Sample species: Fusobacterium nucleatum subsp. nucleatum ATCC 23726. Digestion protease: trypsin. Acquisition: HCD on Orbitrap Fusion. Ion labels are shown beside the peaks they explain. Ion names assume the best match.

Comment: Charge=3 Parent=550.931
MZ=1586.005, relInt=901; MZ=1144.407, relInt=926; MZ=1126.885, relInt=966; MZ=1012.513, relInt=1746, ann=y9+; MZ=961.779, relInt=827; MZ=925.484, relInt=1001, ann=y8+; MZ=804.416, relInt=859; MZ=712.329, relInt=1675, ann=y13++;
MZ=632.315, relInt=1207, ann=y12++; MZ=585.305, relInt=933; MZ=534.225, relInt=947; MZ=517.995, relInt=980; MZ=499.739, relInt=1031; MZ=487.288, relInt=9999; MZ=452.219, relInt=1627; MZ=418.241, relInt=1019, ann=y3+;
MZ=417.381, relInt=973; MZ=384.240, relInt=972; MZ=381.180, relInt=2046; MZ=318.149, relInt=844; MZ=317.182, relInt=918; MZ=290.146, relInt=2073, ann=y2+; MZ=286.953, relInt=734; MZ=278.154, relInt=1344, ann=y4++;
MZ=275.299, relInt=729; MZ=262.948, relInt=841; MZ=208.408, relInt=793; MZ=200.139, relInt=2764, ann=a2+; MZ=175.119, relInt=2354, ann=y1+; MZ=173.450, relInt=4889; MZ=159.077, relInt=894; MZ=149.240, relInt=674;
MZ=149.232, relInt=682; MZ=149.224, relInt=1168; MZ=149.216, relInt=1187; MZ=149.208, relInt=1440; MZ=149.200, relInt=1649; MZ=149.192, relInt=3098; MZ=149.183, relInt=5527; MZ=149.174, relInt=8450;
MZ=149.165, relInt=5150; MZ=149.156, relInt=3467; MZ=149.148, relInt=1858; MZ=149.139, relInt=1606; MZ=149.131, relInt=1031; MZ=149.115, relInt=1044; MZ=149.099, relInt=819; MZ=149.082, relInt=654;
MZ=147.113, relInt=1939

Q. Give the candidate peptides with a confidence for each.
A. {"NLC(cam)GGHSGAEIHKN(deam)R": "confident"}

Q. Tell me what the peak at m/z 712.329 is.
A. m/z 712.329 is assigned as y13++, that is, the last 13 residues (CGGHSGAEIHKNR), charge 2+.

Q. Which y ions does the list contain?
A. y1, y2, y3, y4, y8, y9, y12 and y13.

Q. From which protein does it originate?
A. Cytosol non-specific dipeptidase (FN1277, Q8RE49), residues 212 to 226.